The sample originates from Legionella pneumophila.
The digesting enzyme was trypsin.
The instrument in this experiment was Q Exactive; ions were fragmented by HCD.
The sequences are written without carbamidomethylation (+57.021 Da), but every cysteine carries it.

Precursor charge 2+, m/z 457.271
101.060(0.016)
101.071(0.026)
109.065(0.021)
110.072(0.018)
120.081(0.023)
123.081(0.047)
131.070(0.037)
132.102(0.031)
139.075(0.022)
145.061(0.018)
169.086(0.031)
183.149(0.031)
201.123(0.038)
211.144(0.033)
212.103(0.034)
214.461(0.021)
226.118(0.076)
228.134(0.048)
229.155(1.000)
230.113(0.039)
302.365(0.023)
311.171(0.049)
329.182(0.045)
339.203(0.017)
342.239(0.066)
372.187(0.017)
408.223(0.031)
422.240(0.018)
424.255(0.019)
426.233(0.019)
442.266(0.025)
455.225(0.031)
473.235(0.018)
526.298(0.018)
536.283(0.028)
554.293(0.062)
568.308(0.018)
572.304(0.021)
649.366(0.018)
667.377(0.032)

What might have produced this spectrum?
GSVQTVLPL
Confidence: almost certain
Alternative assignments: nothing close

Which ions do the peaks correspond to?
immonium Q (101.071), y1 (132.102), b2 (145.061), int(TV) (201.123), y2-H2O (211.144), int(QT-H2O) (212.103), b3-H2O (226.118), int(VQ) (228.134), y2 (229.155), int(QT) (230.113), int(VQT-H2O) (311.171), int(VQT) (329.182), y3 (342.239), b4 (372.187), int(QTVL) (442.266), b5-H2O (455.225), b5 (473.235), b6-H2O (554.293), b6 (572.304), b7-H2O (667.377)

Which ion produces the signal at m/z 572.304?
For m/z 572.304, the assignment is b6: the first 6 residues (GSVQTV), charge 1+.

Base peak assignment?
mz=229.155; ion=y2; description=the last 2 residues (PL), charge 1+